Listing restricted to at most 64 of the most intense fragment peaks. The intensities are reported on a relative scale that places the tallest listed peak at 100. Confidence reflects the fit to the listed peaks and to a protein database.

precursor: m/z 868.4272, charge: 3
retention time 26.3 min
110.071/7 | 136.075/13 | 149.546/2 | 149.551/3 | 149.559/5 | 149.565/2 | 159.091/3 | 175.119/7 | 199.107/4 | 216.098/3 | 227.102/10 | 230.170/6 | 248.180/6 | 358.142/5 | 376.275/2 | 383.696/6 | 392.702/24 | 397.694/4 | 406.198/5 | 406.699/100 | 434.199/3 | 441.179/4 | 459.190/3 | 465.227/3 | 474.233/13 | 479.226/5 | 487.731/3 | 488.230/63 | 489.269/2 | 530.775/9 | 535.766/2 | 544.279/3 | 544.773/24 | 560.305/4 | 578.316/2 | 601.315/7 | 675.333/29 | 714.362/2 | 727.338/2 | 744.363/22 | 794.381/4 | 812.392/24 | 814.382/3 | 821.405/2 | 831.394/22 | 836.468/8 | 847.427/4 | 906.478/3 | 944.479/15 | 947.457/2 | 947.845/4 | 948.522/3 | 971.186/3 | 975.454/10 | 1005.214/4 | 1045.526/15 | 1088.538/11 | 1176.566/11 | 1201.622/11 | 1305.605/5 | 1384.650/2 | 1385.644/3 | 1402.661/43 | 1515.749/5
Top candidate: [+229.1629]-VC[+57.0215]AN[+0.9840]HYILPEMTLSPNVGSDR [confident]
Mods: a TMT 6/10/11-plex tag on the N-terminus, carbamidomethylation on C2 and deamidation on N4
Calculated monoisotopic mass: 2602.2722 Da
Mass error: -4.8 ppm
Intensity explained: 80%
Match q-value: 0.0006
Source protein: Ran-specific GTPase-activating protein 1-like protein (CTHT_0026550, G0S6K6)
Taxon: Chaetomium thermophilum
Precursor neutral mass: 2602.260 Da
Residues whose order the peaks leave open: V1-C2, P15-V17, G18-D20
Interpreted peaks:
- 110.071: immonium H
- 136.075: immonium Y
- 175.119: y1
- 199.107: int. PE-CO
- 227.102: int. PE
- 230.170: tag ion
- 358.142: int. PEM
- 397.694: b5-H2O++
- 406.699: b5++
- 434.199: y4
- 459.190: int. PEMT
- 479.226: b6-H2O++
- 488.230: b6++
- 489.269: b2
- 535.766: b7-H2O++
- 544.773: b7++
- 560.305: b3
- 601.315: b8++
- 675.333: b4
- 714.362: b10++
- 727.338: y7-NH3
- 744.363: y7
- 794.381: b5-H2O
- 812.392: b5
- 821.405: b12-H2O++
- 831.394: y8
- 944.479: y9
- 947.457: a6
- 975.454: b6
- 1045.526: y10
- 1088.538: b7
- 1176.566: y11
- 1201.622: b8
- 1305.605: y12
- 1384.650: y13-H2O
- 1385.644: y13-NH3
- 1402.661: y13
- 1515.749: y14

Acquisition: The sample was prepared from Thermochaetoides thermophila. Digestion of the proteins employed trypsin. MS instrument: Q Exactive Plus | fragmentation: HCD.